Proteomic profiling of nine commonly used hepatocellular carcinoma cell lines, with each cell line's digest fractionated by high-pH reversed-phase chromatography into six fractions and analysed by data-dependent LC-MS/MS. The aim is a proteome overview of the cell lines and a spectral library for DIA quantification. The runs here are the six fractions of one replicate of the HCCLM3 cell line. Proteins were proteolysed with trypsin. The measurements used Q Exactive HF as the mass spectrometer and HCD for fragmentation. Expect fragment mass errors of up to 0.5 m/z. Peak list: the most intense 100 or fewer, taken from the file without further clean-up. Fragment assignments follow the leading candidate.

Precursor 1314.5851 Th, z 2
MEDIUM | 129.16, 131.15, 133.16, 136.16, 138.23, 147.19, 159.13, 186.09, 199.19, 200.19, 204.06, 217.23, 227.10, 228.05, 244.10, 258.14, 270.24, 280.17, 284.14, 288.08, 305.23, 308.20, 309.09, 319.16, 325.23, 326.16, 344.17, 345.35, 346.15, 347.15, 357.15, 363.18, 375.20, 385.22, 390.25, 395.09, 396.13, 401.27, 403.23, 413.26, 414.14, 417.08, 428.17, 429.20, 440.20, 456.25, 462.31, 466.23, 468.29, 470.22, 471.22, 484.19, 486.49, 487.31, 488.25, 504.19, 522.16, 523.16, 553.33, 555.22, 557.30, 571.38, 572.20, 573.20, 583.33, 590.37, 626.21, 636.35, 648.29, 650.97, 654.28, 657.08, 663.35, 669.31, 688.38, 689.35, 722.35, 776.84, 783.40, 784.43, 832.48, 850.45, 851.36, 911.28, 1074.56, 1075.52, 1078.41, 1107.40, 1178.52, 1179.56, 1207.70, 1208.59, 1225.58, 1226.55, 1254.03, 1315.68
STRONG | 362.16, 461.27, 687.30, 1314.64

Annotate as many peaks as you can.
147.19 -> y1 +K | 204.06 -> y2 +G | 305.23 -> y3 +T | 362.16 -> y4 +G | 461.27 -> y5 +V | 590.37 -> y6 +E | 687.30 -> y7 +P | 850.45 -> y8 +Y | 1107.40 -> y10 +EQ | 1178.52 -> y11 +A | 288.08 -> b3 +SAE | 375.20 -> b4 +S | 522.16 -> b5 +F | 186.09 -> y2-H2O | 344.17 -> y4-H2O | 669.31 -> y7-H2O | 357.15 -> b4-H2O | 504.19 -> b5-H2O | 131.15 -> a2 | 347.15 -> a4 | 654.28 -> a6 | 832.48 -> y15^2 or y8-H2O | 136.16 -> Imm-Y | 363.18 -> y4 M+1 | 462.31 -> y5 M+1 | 688.38 -> y7 M+1 | 851.36 -> y8 M+1

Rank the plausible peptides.
SAESFC[Carbamidomethyl]WPEWGLAEQYPEVGTGK
Reliability: near certain

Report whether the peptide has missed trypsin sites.
No site was missed.

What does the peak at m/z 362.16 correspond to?
The peak at m/z 362.16 is y4: the last 4 residues (GTGK), charge 1+.

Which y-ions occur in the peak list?
y1, y2, y3, y4, y5, y6, y7, y8, y10 and y11.

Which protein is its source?
Multifunctional procollagen lysine hydroxylase and glycosyltransferase LH3 (PLOD3, O60568), residues 139 to 161.